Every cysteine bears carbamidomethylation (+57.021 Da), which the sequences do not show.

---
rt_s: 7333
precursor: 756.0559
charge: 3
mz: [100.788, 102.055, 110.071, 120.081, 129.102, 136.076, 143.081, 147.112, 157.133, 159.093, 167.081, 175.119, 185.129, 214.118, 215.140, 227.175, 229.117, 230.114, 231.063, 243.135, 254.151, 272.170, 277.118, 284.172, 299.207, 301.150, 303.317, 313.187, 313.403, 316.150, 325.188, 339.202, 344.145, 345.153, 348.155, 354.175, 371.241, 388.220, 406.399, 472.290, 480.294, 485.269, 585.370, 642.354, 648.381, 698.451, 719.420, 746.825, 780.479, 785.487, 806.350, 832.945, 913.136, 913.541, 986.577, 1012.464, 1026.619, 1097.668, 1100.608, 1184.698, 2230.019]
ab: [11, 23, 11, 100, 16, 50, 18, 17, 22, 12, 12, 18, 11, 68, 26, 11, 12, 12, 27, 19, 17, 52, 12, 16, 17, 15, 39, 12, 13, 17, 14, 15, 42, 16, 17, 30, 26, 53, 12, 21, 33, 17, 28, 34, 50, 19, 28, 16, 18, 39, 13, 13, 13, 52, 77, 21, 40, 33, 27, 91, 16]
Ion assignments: 147.112 [y1+ +K] | 284.172 [y2+ +H] | 480.294 [y4+ +PV] | 648.381 [y6+ +PA] | 719.420 [y7+ +A] | 986.577 [y10+ +PGL] | 231.063 [b2+ +DD] | 344.145 [b3+ +L] | 129.102 [y1-H2O+] | 316.150 [a3+] | 325.188 [internal LNP] | 339.202 [internal PGLA] | 348.155 [internal FEA] | 102.055 [Imm-E] | 110.071 [Imm-H] | 120.081 [Imm-F]
Call: DDLFEAFGGTLNPGLAPAPVHK
Reliability: 90%
Modifications: none
Error: +1.3 ppm
Bonds covered: 8 of 21
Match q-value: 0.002
Neutral mass: 2265.146 Da
Order not fixed by the main ion series: F4-N12, P13-L15, P17-A18, P19-V20

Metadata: Protease: trypsin. The spectra were recorded with HCD fragmentation.